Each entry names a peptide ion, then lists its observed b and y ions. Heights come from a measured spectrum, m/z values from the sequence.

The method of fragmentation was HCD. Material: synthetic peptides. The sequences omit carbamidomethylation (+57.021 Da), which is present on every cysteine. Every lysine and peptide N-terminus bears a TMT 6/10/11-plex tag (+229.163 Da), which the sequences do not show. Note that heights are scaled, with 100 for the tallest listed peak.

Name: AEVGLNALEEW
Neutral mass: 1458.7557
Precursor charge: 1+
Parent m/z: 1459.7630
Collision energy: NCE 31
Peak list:
301.2073 15 (b1+); 430.2499 51 (b2+); 529.3184 39 (b3+); 586.3398 53 (b4+); 699.4238 49 (b5+)
813.4668 85 (b6+); 884.5039 100 (b7+); 997.5880 74 (b8+); 1126.6306 73 (b9+); 1255.6731 57 (b10+)
END

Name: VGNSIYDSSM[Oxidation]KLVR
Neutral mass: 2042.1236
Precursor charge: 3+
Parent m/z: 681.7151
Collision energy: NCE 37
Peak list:
175.1190 100 (y1+); 274.1874 11 (y2+); 329.2386 43 (b1+); 372.7683 15 (y4++); 386.2601 17 (b2+)
387.2714 11 (y3+); 500.3030 30 (b3+); 533.3181 49 (y7++); 587.3350 81 (b4+); 700.4191 66 (b5+)
744.5293 4 (y4+); 828.9370 6 (b11++); 829.4427 6 (y12++); 857.9534 11 (y13++); 863.4824 15 (b6+)
885.4791 6 (b12++); 935.0132 9 (b13++); 978.5094 89 (b7+); 1065.5414 6 (b8+); 1152.5735 2 (b9+)
END

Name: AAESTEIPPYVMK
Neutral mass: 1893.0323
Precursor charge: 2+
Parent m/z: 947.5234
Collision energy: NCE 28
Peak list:
301.2073 6 (b1+); 372.2444 5 (b2+); 376.2757 9 (y1+); 482.2804 3 (y6++); 501.2870 10 (b3+)
507.3162 10 (y2+); 588.3190 5 (b4+); 606.3846 5 (y3+); 689.3668 5 (b5+); 769.4479 1 (y4+)
818.4093 35 (b6+); 866.5007 6 (y5+); 931.4934 89 (b7+); 963.5535 100 (y6+); 1028.5461 2 (b8+)
1076.6376 8 (y7+); 1205.6802 3 (y8+); 1288.6622 1 (b10+); 1306.7278 2 (y9+); 1387.7307 2 (b11+)
1393.7599 4 (y10+); 1518.7711 1 (b12+); 1522.8025 1 (y11+); 1593.8396 1 (y12+)
END

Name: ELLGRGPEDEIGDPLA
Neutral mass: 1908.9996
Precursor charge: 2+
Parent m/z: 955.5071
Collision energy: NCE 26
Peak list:
300.1918 7 (y3+); 359.2128 1 (b1+); 598.8273 9 (b9++); 663.3486 2 (b10++); 714.3668 1 (y7+)
719.8906 3 (b11++); 805.9148 100 (b13++); 854.4412 2 (b14++); 910.9832 10 (b15++); 1196.6472 2 (b9+)
1610.8224 1 (b13+)
END

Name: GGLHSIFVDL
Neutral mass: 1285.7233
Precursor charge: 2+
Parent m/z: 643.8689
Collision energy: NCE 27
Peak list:
247.1288 3 (y2+); 341.1977 22 (b5++); 346.1973 3 (y3+); 397.7397 39 (b6++); 471.2740 100 (b7++)
493.2657 6 (y4+); 520.8082 42 (b8++); 578.3217 68 (b9++); 594.3561 7 (b4+); 681.3881 6 (b5+)
794.4722 10 (b6+); 941.5406 3 (b7+)
END

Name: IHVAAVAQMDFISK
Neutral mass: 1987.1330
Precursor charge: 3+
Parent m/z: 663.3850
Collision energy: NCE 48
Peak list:
240.6602 26 (b2++); 290.1944 52 (b3++); 325.7130 89 (b4++); 343.2543 34 (b1+); 361.2315 66 (b5++)
362.2338 2 (y4++); 376.2757 24 (y1+); 410.7657 5 (b6++); 446.2843 1 (b7++); 463.3078 51 (y2+)
480.3132 100 (b2+); 576.3918 12 (y3+); 579.3816 20 (b3+); 650.4187 24 (b4+); 721.4558 21 (b5+)
723.4603 6 (y4+); 820.5242 5 (b6+); 838.4872 3 (y5+); 891.5613 2 (b7+)
END

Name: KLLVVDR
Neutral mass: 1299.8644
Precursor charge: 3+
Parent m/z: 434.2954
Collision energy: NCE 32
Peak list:
175.1190 87 (y1+); 290.1459 2 (y2+); 294.2177 15 (b1++); 350.7597 18 (b2++); 389.2143 4 (y3+)
407.3018 41 (b3++); 456.8360 48 (b4++); 488.2827 12 (y4+); 506.3702 19 (b5++); 563.8837 100 (b6++)
601.3668 10 (y5+); 714.4509 10 (y6+)
END

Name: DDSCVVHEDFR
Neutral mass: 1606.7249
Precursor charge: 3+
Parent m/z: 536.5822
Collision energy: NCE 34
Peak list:
175.1190 10 (y1+); 322.1874 100 (y2+); 345.1971 3 (b1+); 352.1616 29 (y5++); 401.6957 5 (y6++)
437.2143 8 (y3+); 451.2299 1 (y7++); 460.2241 10 (b2+); 521.7449 6 (b7++); 531.2453 1 (y8++)
547.2561 13 (b3+); 566.2569 23 (y4+); 586.2662 4 (b8++); 643.7797 28 (b9++); 703.3158 50 (y5+)
707.2867 42 (b4+); 802.3842 20 (y6+); 806.3552 33 (b5+); 901.4526 3 (y7+); 905.4236 19 (b6+)
END

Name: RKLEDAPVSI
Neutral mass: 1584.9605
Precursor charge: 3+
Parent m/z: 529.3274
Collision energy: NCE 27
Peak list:
132.1019 14 (y1+); 219.1339 50 (y2+); 415.2551 3 (y4+); 486.2922 19 (y5+); 493.3316 2 (b4++)
550.8450 39 (b5++); 586.3636 14 (b6++); 634.8900 8 (b7++); 684.4242 100 (b8++); 727.9402 44 (b9++)
END

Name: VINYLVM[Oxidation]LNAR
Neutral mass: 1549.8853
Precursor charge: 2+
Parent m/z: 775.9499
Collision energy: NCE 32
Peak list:
175.1190 40 (y1+); 329.2386 100 (b1+); 442.3227 40 (b2+); 556.3656 20 (b3+); 719.4290 40 (b4+)
832.5130 60 (b5+); 931.5814 40 (b6+); 1222.6613 40 (y10+)
END

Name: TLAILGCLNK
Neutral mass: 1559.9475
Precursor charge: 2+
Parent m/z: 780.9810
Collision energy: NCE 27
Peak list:
331.2179 41 (b1+); 376.2757 31 (y1+); 444.3019 48 (b2+); 490.3187 26 (y2+); 515.3391 68 (b3+)
603.4027 14 (y3+); 628.4232 93 (b4+); 741.5072 93 (b5+); 763.4333 25 (y4+); 798.5287 20 (b6+)
820.4548 100 (y5+); 933.5389 55 (y6+); 958.5593 8 (b7+); 1046.6229 24 (y7+); 1071.6433 7 (b8+)
1117.6600 19 (y8+); 1185.6863 7 (b9+); 1230.7441 14 (y9+)
END

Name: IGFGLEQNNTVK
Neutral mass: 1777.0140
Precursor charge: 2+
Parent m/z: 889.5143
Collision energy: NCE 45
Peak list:
343.2543 63 (b1+); 376.2757 100 (y1+); 400.2757 69 (b2+); 475.3441 26 (y2+); 547.3442 38 (b3+)
576.3918 21 (y3+); 604.3656 84 (b4+); 717.4497 31 (b5+); 804.4777 8 (y5+); 846.4922 29 (b6+)
974.5508 9 (b7+); 1088.5938 8 (b8+); 1202.6367 4 (b9+)
END